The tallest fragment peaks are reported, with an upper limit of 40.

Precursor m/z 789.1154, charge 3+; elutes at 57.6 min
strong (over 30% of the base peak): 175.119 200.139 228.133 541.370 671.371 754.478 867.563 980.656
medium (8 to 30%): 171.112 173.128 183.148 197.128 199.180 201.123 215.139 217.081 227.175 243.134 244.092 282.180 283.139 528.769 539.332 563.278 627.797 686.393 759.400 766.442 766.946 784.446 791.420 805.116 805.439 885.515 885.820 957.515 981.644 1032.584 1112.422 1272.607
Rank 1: [Carbamidomethyl]-AVSTTKNPAESEIIINVPLAIK - 35%
Assigned peaks:
197.128  internal VP
199.180  internal II-28
200.139  a2
215.139  internal EI-28
217.081  internal ES
227.175  internal II
228.133  b2
243.134  internal EI
282.180  internal PLA
283.139  internal NPA
528.769  b10^2
541.370  y5
563.278  b11-18^2
627.797  b12-18^2
754.478  y7
759.400  b7
867.563  y8
980.656  y9
1272.607  b12

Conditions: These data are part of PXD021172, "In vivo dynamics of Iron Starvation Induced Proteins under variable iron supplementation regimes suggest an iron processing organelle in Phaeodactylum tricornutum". The sample was taken from Phaeodactylum tricornutum. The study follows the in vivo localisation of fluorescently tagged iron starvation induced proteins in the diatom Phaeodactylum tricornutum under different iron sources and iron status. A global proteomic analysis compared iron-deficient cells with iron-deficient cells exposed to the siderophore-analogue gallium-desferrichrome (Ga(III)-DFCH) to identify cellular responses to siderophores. Recorded for this sample: material: cells. Protein cleavage by trypsin. MS instrument: Q Exactive Plus.